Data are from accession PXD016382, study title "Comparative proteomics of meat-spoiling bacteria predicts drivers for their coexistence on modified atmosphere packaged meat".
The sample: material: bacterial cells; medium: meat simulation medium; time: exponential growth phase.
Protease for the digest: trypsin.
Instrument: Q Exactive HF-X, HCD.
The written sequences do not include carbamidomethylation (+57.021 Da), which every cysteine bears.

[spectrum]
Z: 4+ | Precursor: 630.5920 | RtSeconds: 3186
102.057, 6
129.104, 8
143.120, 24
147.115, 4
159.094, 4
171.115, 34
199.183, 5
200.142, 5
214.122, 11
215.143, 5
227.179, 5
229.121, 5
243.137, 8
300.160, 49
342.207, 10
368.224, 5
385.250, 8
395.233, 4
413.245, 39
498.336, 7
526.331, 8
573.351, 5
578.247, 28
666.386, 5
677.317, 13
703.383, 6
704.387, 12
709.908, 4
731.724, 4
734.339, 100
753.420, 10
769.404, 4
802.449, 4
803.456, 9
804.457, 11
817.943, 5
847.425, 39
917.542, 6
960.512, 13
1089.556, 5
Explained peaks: 147.115 [y1]; 573.351 [y10++]; 666.386 [y11++]; 709.908 [y12++]; 753.420 [y13++]; 817.943 [y14++]; 731.724 [y19+++]; 214.122 [b2]; 129.104 [y1-H2O]; 102.057 [E immonium]; 159.094 [W immonium]
Best candidate: VNITKDDVESSWSGVRPLIFEK (90%)
Mods: none | Molecular formula: C113H179N29O36 | Monoisotopic mass: 2518.3068 Da | Precursor mass error: +12.7 ppm | Intensity explained: 12% | Bonds covered: 8 of 21 | Precursor neutral mass: 2518.339 Da